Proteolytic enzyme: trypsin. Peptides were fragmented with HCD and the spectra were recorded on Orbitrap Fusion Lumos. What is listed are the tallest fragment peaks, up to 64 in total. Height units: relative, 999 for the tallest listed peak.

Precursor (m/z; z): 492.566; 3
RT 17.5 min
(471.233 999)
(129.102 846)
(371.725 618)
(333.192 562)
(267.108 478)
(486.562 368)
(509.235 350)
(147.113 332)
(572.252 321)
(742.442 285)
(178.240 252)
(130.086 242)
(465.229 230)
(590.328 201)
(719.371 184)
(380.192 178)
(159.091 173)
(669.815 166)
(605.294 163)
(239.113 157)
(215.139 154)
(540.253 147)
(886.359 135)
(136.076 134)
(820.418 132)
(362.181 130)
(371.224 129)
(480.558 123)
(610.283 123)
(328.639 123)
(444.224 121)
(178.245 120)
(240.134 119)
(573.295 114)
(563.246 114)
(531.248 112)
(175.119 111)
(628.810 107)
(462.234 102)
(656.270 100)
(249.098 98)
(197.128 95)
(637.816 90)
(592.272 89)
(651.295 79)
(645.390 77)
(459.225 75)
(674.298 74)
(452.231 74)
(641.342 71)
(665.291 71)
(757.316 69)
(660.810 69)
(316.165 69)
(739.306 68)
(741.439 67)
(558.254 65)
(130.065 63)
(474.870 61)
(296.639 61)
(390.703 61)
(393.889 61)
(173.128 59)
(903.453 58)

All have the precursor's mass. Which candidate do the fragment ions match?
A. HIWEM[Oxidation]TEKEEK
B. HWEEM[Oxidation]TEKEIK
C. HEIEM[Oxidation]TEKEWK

HEIEM[Oxidation]TEKEWK, listed as C.

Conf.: 0.99
Annotation:
y1 147.113
y2 333.192
y3 462.234
y4 590.328
y5 719.371
y6 820.418
y9²⁺ 605.294
y10²⁺ 669.815
b2 267.108
b3 380.192
b4 509.235
b5 656.270
b5²⁺ 328.639
b6 757.316
b7 886.359
b9²⁺ 572.252
b10²⁺ 665.291
y1-H2O 129.102
y1-NH3 130.086
y2-NH3 316.165
y3-H2O 444.224
y7-CH4SO 903.453
y9-CH4SO²⁺ 573.295
y10-CH4SO²⁺ 637.816
y10-H2O²⁺ 660.810
b2-H2O 249.098
b3-H2O 362.181
b5-CH4SO 592.272
b6-H2O 739.306
b9-H2O²⁺ 563.246
a2 239.113
p-CH4SO³⁺ 471.233
p-H2O³⁺ 486.562
W immonium 159.091